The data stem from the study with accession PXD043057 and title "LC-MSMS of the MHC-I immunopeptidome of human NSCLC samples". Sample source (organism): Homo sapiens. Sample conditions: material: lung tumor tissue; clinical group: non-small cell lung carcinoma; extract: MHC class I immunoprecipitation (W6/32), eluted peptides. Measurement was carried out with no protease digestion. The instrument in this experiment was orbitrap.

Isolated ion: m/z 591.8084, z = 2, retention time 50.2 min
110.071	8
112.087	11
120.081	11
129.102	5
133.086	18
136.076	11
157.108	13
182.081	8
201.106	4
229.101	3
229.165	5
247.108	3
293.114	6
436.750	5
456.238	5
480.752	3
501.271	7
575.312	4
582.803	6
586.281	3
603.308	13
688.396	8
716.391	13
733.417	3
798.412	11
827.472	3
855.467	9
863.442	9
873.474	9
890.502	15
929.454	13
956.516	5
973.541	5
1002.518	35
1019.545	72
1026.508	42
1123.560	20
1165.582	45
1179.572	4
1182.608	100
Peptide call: RPMAFLREY (confidence 99%)
Elemental formula: C54H83N15O13S
Theoretical neutral mass: 1181.6015 Da
Bonds covered: 8 of 8
Protein: cAMP-dependent protein kinase type I-alpha regulatory subunit (PRKAR1A, P10644)
Position in protein: 45-53
Species: Homo sapiens
Order not fixed by the main ion series: none
Annotation: immonium R-NH3 at 112.087, immonium F at 120.081, immonium Y at 136.076, y1 at 182.081, y2-H2O at 293.114, b7 2+ at 436.750, b4 at 456.238, b8 2+ at 501.271, a5 at 575.312, prec-H2O 2+ at 582.803, b5-NH3 at 586.281, b5 at 603.308, a6 at 688.396, b6 at 716.391, y6 at 798.412, b7-NH3 at 855.467, y7 at 929.454, y8 at 1026.508, prec at 1182.608